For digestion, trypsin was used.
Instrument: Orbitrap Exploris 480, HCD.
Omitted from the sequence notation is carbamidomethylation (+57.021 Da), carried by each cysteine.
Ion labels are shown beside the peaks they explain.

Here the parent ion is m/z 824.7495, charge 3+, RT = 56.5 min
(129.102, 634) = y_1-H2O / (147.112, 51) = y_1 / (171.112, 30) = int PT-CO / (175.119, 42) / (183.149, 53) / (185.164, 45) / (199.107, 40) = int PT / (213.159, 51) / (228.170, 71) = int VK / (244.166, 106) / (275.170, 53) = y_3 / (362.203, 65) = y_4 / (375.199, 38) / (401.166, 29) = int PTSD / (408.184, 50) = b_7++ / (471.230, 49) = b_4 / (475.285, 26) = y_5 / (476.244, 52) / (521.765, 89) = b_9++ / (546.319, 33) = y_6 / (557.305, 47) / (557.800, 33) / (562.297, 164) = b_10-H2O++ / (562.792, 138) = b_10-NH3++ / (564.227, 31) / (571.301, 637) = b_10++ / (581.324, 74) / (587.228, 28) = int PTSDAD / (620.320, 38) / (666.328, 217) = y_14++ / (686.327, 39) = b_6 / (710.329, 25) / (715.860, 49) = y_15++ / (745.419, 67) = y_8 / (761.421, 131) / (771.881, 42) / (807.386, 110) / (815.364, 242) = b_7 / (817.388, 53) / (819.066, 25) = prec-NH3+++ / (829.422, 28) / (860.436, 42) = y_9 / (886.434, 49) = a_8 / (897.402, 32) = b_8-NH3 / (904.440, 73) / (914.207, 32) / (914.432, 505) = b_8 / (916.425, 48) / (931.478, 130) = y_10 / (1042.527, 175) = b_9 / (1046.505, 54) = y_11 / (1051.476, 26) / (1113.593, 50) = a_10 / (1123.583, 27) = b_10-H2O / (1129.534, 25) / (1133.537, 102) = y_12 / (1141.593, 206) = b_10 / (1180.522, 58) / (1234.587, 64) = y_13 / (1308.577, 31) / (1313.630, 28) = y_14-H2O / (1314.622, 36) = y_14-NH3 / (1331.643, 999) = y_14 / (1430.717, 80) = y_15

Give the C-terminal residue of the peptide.
It is lysine (K).

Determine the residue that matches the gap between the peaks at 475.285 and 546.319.
gap=71.034; residue=alanine (A); residue mass=71.037

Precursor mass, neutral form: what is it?
2471.227 Da, from (m/z − 1.00728) × 3.

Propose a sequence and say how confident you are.
#1 QRADSQEVKVPTSDADAQALSGAK | very strong

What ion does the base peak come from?
The signal at m/z 1331.643 corresponds to y_14, namely the last 14 residues (PTSDADAQALSGAK), charge 1+.